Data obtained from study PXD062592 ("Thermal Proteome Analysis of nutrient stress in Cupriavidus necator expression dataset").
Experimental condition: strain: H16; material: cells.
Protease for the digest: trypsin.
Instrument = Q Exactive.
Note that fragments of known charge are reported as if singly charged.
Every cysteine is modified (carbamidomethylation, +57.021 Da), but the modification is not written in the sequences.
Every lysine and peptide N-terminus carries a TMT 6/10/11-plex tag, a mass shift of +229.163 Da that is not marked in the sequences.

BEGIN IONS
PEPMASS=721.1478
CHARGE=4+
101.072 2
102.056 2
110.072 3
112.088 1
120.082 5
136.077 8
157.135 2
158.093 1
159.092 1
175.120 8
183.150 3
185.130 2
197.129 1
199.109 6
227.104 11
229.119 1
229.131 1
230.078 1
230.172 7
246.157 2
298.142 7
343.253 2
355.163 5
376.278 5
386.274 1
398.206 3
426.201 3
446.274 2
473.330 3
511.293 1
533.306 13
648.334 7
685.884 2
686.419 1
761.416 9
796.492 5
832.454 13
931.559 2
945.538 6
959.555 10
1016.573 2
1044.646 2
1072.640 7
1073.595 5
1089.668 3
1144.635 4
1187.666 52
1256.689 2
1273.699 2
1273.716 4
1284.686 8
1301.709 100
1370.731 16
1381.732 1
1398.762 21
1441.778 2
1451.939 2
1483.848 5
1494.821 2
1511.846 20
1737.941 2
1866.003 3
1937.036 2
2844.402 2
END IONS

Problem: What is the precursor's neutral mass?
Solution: Taking the proton mass 1.00728 off the m/z and then multiplying by 4 gives 2880.562 Da.

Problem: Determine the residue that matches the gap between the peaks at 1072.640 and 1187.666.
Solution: The observed gap, 115.026, agrees with the residue mass of aspartate (D), 115.027.

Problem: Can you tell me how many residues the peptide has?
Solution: It has 25 residues.

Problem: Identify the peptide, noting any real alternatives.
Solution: RPALEYLDNPLPEAGALALDSSLAR
Estimated probability: 99%

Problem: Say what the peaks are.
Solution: y1 (175.120), y2 (246.157), y4 (446.274), y5 (533.306), y6 (648.334), y7 (761.416), y8 (832.454), y9 (945.538), y10 (1016.573), y11 (1073.595), y12 (1144.635), y14 (1370.731), b1 (386.274), b5 (796.492), b6 (959.555), b7 (1072.640), b8 (1187.666), b9 (1301.709), b10 (1398.762), b11 (1511.846), b13 (1737.941), b15 (1866.003), b16 (1937.036), y1-NH3 (158.093), y2-NH3 (229.131), b9-NH3 (1284.686), b10-NH3 (1381.732), b11-NH3 (1494.821), a6 (931.559), a7 (1044.646), a9 (1273.716), a11 (1483.848), internal AL-CO (157.135), internal AL (185.130), internal PE-CO (199.109), internal PE (227.104), internal LD (229.119), internal DN (230.078), internal PEA (298.142), internal PEAG (355.163), internal PEAGA (426.201), imm E (102.056), imm R-NH3 (112.088), imm Y (136.077), intact tag (230.172)